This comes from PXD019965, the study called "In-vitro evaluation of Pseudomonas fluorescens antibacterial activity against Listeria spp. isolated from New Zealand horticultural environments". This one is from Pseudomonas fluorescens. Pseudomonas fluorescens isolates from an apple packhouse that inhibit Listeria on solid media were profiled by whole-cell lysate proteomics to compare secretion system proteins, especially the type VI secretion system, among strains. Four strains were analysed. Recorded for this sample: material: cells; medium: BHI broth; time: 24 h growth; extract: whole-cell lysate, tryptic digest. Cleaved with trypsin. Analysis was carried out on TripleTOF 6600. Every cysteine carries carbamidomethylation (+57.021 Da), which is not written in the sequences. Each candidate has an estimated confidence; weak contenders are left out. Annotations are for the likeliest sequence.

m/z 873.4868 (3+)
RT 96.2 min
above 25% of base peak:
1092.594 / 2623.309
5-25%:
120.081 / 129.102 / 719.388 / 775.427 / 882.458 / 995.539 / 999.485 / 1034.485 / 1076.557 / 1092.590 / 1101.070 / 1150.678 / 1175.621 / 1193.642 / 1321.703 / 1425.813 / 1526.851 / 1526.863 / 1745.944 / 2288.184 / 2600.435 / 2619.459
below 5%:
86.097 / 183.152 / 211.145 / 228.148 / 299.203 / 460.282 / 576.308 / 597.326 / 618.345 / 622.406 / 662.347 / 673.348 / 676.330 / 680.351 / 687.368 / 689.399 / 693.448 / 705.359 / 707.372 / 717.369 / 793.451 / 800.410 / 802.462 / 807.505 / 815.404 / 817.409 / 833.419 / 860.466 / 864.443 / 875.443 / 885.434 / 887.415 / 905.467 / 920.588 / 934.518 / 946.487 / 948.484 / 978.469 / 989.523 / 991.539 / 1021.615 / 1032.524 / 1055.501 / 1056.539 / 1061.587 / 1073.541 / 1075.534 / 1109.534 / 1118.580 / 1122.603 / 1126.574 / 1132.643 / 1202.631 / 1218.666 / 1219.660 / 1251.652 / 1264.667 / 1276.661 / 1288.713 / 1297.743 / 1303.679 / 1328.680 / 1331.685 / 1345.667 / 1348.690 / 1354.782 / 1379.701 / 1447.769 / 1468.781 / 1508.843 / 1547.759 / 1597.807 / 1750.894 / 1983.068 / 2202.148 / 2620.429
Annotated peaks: 618.345 is y5 | 719.388 is y6 +T | 882.458 is y7 +Y | 995.539 is y8 +L | 1092.594 is y9 +P | 1193.642 is y10 +T | 597.326 is y10²⁺ | 1264.667 is y11 +A | 1321.703 is y12 +G | 1468.781 is y13 +F | 1597.807 is y14 +E | 299.203 is b3 +VKA | 807.505 is b8 | 920.588 is b9 +I | 1150.678 is b11 +TE | 1297.743 is b12 +F | 1354.782 is b13 +G | 1425.813 is b14 +A | 1526.863 is b15 +T | 129.102 is y1-H2O | 864.443 is y7-H2O | 1175.621 is y10-H2O | 1303.679 is y12-H2O | 211.145 is b2-NH3 | 1508.843 is b15-H2O | 1983.068 is b19-H2O | 86.097 is imm(L/I) | 120.081 is imm(F)
What it could be:
- VKAPILANITEFGATPLYTTEQLK | 0.99
Formula: C121H196N28O36; Precursor error: +0.7 ppm; Share of listed intensity explained: 48%; Bond coverage: 13 of 23